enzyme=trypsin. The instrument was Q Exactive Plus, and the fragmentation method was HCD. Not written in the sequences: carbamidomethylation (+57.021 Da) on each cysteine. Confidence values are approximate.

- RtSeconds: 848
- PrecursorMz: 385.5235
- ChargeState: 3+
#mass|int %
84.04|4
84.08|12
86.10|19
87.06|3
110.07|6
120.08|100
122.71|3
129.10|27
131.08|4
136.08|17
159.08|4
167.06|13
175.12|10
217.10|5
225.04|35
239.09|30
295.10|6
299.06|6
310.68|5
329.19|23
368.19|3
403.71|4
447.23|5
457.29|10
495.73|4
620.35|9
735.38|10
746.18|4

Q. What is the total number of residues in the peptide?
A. Number of residues: 10.

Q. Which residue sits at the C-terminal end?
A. R = arginine.

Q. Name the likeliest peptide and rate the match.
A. FNSADYKGPR (confidence 99%)

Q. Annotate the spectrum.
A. y1 at 175.12, y3 at 329.19, y4 at 457.29, y5 at 620.35, y5^2+ at 310.68, y6 at 735.38, y6^2+ at 368.19, y7^2+ at 403.71, y8^2+ at 447.23, y9-NH3^2+ at 495.73, internal SA-CO at 131.08, internal SA at 159.08, immonium K-NH3 at 84.08, immonium N at 87.06, immonium F at 120.08, immonium Y at 136.08

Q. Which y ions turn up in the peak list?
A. y1, y3, y4, y5, y6, y7 and y8.

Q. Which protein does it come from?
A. Two-component receiver protein CleD (cleD, A0A0H3CCM2), residues 158 to 167.

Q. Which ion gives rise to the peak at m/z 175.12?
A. m/z 175.12 is y1: the last residue (R), charge 1+.